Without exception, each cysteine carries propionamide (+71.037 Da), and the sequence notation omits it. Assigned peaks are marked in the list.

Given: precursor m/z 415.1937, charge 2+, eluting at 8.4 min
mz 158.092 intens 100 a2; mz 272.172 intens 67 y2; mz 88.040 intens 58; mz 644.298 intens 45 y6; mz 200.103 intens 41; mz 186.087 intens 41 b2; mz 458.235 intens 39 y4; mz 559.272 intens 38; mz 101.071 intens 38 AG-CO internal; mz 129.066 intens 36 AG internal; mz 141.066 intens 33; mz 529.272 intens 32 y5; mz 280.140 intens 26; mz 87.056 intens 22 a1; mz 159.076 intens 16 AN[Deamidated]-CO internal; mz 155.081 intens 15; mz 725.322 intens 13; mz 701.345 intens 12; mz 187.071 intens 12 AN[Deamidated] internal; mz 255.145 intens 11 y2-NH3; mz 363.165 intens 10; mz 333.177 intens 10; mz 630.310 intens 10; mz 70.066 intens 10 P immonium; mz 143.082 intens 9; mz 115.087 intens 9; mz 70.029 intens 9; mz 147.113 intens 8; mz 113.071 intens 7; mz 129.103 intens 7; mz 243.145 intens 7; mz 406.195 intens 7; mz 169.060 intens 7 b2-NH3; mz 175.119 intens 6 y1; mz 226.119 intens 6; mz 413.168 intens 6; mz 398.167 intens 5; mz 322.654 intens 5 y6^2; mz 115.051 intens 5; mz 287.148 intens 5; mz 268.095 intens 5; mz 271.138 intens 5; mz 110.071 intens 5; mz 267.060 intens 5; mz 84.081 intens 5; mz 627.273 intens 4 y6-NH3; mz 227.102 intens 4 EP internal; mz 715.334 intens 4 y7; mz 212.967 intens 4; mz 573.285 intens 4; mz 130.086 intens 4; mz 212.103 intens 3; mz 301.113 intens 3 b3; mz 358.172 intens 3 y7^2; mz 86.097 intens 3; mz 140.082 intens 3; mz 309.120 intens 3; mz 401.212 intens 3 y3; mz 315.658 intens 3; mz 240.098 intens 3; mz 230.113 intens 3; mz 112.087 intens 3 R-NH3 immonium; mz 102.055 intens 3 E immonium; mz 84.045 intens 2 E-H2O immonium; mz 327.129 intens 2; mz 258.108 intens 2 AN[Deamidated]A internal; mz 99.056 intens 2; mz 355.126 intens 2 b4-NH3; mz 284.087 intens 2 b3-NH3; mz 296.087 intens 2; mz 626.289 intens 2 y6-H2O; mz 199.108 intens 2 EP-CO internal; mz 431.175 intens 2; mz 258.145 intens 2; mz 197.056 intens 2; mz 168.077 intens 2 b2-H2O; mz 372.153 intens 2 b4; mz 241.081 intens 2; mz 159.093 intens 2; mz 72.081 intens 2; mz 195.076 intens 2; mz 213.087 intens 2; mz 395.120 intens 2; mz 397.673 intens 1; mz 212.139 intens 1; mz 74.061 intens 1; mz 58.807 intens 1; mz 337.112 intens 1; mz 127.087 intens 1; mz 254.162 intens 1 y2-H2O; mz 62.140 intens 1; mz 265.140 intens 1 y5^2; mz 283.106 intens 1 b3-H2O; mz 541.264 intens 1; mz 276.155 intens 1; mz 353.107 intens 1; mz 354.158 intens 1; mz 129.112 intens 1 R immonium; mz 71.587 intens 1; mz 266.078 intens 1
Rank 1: NAN[Deamidated]AGEPR [0.99]
Modifications: deamidation on N3; Calculated monoisotopic mass: 828.3726 Da; Precursor mass error: +0.3 ppm; Explained intensity: 54%; Backbone bonds with an ion: 7 of 7; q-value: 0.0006; Source protein: Sodium/potassium-transporting ATPase subunit alpha-1 (ATP1A1, Q08DA1); Protein positions: 493-500; Protein's organism: Bos taurus; Order taken from the database: none

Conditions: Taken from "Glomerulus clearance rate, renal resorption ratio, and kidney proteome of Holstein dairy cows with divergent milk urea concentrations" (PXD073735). The sample was taken from Bos taurus. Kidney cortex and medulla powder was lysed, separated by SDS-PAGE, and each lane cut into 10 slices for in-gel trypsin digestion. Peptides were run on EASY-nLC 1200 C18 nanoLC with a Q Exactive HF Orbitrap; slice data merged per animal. Sample details: strain: German Holstein; material: kidney cortex and medulla; medium: total mixed ration, 15% crude protein. The digest was prepared with trypsin. The data come from Q Exactive HF.